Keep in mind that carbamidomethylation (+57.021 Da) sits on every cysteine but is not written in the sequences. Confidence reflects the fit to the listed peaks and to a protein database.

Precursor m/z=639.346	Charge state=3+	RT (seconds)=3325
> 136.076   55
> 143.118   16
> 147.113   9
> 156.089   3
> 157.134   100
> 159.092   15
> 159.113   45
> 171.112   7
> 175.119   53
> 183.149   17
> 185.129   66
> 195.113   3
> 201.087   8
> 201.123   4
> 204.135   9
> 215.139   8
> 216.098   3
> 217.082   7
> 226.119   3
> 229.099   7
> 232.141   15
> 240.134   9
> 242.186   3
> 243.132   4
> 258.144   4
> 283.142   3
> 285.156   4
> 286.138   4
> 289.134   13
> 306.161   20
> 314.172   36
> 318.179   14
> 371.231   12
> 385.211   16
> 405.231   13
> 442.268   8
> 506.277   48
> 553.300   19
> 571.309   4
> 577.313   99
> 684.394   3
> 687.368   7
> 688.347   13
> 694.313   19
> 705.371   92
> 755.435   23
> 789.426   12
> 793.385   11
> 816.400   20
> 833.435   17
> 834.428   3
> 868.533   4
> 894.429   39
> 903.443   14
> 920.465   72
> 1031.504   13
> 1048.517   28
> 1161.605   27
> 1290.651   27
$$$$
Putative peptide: ALEALKEIQSQQATVMR (prob. 99%)
Modifications: none
Molecular formula: C81H142N24O27S
Bond coverage: 14 of 16
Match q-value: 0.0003
Observed mass: 1915.016 Da
Order not fixed by the main ion series: A1-L2, L5-K6
Peak identities:
- 175.119: y1+
- 306.161: y2+
- 405.231: y3+
- 506.277: y4+
- 577.313: y5+
- 705.371: y6+
- 833.435: y7+
- 920.465: y8+
- 1048.517: y9+
- 1161.605: y10+
- 1290.651: y11+
- 185.129: b2+
- 314.172: b3+
- 385.211: b4+
- 755.435: b7+
- 289.134: y2-NH3+
- 687.368: y6-H2O+
- 688.347: y6-NH3+
- 816.400: y7-NH3+
- 903.443: y8-NH3+
- 1031.504: y9-NH3+
- 157.134: a2+
- 201.087: EA internal
- 201.123: TV internal
- 215.139: LE-CO internal
- 216.098: QS internal
- 240.134: KE-H2O internal
- 242.186: LK internal
- 243.132: LE internal
- 258.144: KE internal
- 371.231: LKE internal
- 442.268: EALK internal

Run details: Organism(s): Arabidopsis thaliana. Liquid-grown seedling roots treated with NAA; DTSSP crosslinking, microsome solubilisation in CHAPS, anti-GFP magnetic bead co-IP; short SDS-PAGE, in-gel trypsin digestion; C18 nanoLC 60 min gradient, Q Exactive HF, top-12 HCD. Conditions of this sample: strain: Col-0; material: roots; treatment: naphthyl acetic acid; dose: 5 µM; time: 3 days after treatment (17 days growth); medium: 0.3x Murashige and Skoog, 1% sucrose, liquid; extract: anti-GFP co-immunoprecipitation of crosslinked microsomes. The proteins were cleaved with trypsin.